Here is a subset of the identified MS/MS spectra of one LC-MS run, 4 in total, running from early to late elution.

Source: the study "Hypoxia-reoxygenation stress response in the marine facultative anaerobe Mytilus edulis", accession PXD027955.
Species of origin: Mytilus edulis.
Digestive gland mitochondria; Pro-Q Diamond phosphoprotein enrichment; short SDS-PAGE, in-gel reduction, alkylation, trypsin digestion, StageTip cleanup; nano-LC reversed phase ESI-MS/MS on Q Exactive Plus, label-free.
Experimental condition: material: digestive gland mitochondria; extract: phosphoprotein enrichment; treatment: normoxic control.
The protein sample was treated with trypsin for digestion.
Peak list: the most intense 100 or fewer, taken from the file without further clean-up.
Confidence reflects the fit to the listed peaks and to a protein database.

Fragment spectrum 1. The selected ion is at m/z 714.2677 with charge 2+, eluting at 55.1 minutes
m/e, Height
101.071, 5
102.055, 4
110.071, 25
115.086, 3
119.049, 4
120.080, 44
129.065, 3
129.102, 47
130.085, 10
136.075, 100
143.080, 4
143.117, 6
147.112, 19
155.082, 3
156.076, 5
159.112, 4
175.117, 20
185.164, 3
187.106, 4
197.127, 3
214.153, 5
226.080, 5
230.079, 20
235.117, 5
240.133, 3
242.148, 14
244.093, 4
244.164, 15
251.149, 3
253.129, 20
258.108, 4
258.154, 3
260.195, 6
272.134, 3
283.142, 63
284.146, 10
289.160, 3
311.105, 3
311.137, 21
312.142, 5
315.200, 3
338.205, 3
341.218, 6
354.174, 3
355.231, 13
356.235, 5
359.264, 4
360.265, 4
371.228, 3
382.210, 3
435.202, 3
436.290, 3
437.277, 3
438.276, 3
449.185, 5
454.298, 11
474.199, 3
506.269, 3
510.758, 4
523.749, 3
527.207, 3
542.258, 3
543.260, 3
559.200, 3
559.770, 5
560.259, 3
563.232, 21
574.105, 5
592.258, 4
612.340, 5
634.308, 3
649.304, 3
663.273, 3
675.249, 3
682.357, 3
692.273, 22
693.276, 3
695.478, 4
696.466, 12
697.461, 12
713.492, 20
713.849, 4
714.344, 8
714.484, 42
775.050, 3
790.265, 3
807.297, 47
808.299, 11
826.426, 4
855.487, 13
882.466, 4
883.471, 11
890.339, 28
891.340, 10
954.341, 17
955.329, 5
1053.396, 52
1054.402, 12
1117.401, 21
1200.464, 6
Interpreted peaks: y1 +R at 175.117, y2 +N at 289.160, y3 +C(cam) at 449.185, y4 +N at 563.232, y5 +E at 692.273, y6 +D at 807.297, y7 +M(ox) at 954.341, y8 +Y at 1117.401, y8^2+ at 559.200, b2 +YF at 311.137, b3 +Y at 474.199, y2-NH3 at 272.134, y5-NH3 at 675.249, y6-NH3 at 790.265, y7-CH4SO at 890.339, y8-CH4SO at 1053.396, y9-CH4SO at 1200.464, a2 at 283.142, internal EN-H2O at 226.080, internal EN at 244.093, internal YM(ox) at 311.105, imm(E) at 102.055, imm(F) at 120.080, imm(Y) at 136.075, a2 isotope at 284.146, b2 isotope at 312.142, y5 isotope at 693.276, y6 isotope at 808.299, y7-CH4SO isotope at 891.340, y8-CH4SO isotope at 1054.402
Proposed peptides:
1. YFYM(ox)DENC(cam)NR (99%)
Formula: C60H82N16O21S2 | Calculated mass: 1426.5282 Da | Backbone bonds with an ion: 8 of 9 | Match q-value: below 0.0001

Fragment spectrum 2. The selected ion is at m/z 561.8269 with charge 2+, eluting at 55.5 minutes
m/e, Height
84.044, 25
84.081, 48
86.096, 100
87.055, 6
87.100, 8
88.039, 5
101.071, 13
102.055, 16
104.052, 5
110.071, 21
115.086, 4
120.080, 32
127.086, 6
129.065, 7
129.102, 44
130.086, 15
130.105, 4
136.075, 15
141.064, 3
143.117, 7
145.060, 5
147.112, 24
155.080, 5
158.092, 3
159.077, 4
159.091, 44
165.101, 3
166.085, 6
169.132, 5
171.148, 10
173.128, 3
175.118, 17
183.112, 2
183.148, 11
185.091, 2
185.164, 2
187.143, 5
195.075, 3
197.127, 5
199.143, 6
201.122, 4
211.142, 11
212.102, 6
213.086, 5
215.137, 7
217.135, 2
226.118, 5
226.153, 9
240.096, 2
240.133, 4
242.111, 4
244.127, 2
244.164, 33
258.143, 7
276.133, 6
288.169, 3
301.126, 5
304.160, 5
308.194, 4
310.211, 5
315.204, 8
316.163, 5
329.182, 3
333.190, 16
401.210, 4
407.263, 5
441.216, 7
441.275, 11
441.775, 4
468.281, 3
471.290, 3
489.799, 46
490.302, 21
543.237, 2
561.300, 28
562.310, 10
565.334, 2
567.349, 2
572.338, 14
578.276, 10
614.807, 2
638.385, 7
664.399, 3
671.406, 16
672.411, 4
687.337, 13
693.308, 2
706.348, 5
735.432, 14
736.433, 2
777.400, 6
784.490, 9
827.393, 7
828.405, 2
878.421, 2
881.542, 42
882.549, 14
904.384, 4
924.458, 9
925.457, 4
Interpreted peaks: y1 +K at 147.112, y2 +P at 244.164, y3 +A at 315.204, y5 +GV at 471.290, y6 +T at 572.338, y7 +V at 671.406, y8 +L at 784.490, y9 +P at 881.542, y9^2+ at 441.275, y10^2+ +P at 489.799, b2 +SG at 145.060, b3 +P at 242.111, y1-H2O at 129.102, y1-NH3 at 130.086, y2-H2O at 226.153, internal VTG-H2O at 240.133, internal VTG at 258.143, internal PPL at 308.194, internal PLV at 310.211, internal TGVA at 329.182, internal PPLV at 407.263, internal PLVTG at 468.281, internal PPLVTG at 565.334, internal PLVTGV at 567.349, imm(K-NH3) at 84.081, imm(L/I) at 86.096, imm(L/I) isotope at 87.100, y1-H2O isotope at 130.105, y9^2+ isotope at 441.775, y10^2+ isotope at 490.302, y7 isotope at 672.411, y9 isotope at 882.549
Proposed peptides:
1. SGPPLVTGVAPK (99%)
Formula: C51H87N13O15 | Calculated mass: 1121.6445 Da | Backbone bonds with an ion: 9 of 11 | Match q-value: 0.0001

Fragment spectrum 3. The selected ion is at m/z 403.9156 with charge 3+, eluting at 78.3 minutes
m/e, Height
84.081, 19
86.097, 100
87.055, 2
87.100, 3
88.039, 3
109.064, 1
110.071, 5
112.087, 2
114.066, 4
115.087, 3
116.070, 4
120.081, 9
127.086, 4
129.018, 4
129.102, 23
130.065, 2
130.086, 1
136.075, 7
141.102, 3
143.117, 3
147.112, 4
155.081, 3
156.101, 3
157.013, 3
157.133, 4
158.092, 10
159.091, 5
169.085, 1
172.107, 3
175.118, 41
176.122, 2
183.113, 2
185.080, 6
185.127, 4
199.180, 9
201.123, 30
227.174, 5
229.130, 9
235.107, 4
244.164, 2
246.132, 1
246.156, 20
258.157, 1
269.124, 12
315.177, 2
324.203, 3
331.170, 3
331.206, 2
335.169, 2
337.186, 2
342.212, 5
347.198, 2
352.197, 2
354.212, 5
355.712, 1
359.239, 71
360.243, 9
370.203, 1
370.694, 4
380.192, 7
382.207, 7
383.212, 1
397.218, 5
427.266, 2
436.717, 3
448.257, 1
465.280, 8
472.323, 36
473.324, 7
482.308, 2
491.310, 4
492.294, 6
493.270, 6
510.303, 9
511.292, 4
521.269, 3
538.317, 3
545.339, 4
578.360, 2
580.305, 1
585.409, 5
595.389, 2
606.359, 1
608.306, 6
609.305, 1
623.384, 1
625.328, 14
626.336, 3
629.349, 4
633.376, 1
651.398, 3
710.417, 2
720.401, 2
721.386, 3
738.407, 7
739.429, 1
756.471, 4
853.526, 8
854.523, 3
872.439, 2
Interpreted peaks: y1 +R at 175.118, y2 +A at 246.156, y3 +L at 359.239, y4 +L at 472.323, y5 +L at 585.409, y7 +GN at 756.471, y8 +P at 853.526, y8^2+ at 427.266, y9^2+ +K at 491.310, b5 at 511.292, b6 +N at 625.328, b7 +L at 738.407, y1-NH3 at 158.092, y2-NH3 at 229.130, y3-NH3 at 342.212, b5-H2O at 493.270, b6-NH3 at 608.306, b7-H2O at 720.401, b7-NH3 at 721.386, a1 at 88.039, a2 at 201.123, a7 at 710.417, internal PG-CO at 127.086, internal PG at 155.081, internal LA-CO at 157.133, internal LA at 185.127, internal LL-CO at 199.180, internal LL at 227.174, internal PGN at 269.124, internal PGNL at 382.207, internal KPGN at 397.218, imm(K-NH3) at 84.081, imm(L/I) at 86.097, imm(N) at 87.055, imm(R-NH3) at 112.087, imm(L/I) isotope at 87.100, y1 isotope at 176.122, y3 isotope at 360.243, internal PGNL isotope at 383.212, y4 isotope at 473.324, b6-NH3 isotope at 609.305, b6 isotope at 626.336, y8 isotope at 854.523
Proposed peptides:
1. DIKPGNLLLAR (99%)
Formula: C54H96N16O15 | Calculated mass: 1208.7241 Da | Backbone bonds with an ion: 9 of 10 | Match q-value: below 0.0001

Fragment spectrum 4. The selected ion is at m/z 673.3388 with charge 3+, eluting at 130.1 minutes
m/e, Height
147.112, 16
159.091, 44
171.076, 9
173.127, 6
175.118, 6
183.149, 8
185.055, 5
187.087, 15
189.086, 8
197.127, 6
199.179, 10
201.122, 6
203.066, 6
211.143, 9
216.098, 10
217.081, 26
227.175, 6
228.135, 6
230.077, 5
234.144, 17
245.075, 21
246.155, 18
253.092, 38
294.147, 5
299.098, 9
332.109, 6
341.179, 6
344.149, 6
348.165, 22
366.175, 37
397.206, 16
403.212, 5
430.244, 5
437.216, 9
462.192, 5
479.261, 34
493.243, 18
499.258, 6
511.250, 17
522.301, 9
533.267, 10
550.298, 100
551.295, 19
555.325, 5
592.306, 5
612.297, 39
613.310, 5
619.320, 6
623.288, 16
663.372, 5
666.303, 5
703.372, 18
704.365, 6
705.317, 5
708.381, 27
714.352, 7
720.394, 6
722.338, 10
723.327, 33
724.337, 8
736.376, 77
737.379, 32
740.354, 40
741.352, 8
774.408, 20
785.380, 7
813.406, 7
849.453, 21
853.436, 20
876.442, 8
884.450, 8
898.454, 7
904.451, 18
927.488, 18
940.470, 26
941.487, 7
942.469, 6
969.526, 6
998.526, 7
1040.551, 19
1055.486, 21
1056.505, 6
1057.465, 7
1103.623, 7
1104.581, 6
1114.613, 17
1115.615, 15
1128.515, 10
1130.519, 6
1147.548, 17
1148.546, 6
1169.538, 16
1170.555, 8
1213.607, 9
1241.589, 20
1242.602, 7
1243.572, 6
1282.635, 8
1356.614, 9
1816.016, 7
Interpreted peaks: y1 +K at 147.112, y2 +S at 234.144, y3 +Y at 397.206, y4 +N at 511.250, y5 +T at 612.297, y6 +Q at 740.354, y7 +I at 853.436, y8 +S at 940.470, y10 +ND at 1169.538, b2 +HD at 253.092, b3 +I at 366.175, b4 +L at 479.261, b5 +A at 550.298, b6 +W at 736.376, b7 +L at 849.453, y4-H2O at 493.243, y6-H2O at 722.338, y6-NH3 at 723.327, b3-H2O at 348.165, b10-H2O at 1147.548, a5 at 522.301, a6 at 708.381, internal SI-CO at 173.127, internal DS-H2O at 185.055, internal IL-CO at 199.179, internal SI at 201.122, internal DS at 203.066, internal TN at 216.098, internal IL at 227.175, internal LN at 228.135, internal ND at 230.077, imm(W) at 159.091, y6-NH3 isotope at 724.337, b6 isotope at 737.379, y6 isotope at 741.352, b10-H2O isotope at 1148.546
Proposed peptides:
1. HDILAWLNDSIQTNYSK (99%)
Formula: C90H136N24O29 | Calculated mass: 2016.9905 Da | Backbone bonds with an ion: 14 of 16 | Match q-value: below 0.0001